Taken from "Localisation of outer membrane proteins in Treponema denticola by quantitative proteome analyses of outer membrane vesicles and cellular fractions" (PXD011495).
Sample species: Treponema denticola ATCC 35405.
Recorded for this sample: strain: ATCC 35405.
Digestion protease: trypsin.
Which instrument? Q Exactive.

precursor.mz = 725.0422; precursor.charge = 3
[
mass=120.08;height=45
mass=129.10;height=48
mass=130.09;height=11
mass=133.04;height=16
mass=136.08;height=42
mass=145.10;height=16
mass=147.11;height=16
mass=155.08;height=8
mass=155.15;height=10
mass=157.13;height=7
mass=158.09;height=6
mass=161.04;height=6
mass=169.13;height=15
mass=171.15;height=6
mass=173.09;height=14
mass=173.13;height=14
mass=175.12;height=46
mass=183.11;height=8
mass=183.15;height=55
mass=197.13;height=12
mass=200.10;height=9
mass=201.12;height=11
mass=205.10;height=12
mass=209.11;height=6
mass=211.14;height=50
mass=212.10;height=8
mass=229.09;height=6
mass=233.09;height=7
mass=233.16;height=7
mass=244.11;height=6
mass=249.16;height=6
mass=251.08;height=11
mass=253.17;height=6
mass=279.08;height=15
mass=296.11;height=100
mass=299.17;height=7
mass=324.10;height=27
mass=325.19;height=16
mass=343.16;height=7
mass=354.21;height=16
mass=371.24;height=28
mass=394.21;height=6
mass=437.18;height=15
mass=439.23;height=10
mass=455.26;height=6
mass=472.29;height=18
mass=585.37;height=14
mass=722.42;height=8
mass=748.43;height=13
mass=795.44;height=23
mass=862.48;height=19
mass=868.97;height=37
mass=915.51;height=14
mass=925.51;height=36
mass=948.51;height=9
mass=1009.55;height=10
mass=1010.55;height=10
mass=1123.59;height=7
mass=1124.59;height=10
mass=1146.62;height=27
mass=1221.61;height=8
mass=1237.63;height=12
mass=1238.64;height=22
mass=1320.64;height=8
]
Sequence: C(cam)YLFSSLRPTPELSYAIR (90%)
Mods: carbamidomethylation on C1
Chemical formula: C99H153N25O28S
Calculated monoisotopic mass: 2172.1038 Da
Error: +0.5 ppm
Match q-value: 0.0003
From protein: Phosphohexose mutase family protein (TDE_1998, Q73L67)
Location: 123-140
Taxon: Treponema denticola
Observed mass: 2172.105 Da
Order taken from the database: C1-Y2, S5-R8, P9-T10, P11-E12, L13-I17
Fragment ions: 120.08 is F immonium, 133.04 is a1, 136.08 is Y immonium, 158.09 is y1-NH3, 175.12 is y1, 296.11 is a2, 324.10 is b2, 437.18 is b3, 722.42 is y6, 795.44 is y14++, 868.97 is y15++, 925.51 is y16++, 948.51 is y8, 1146.62 is y10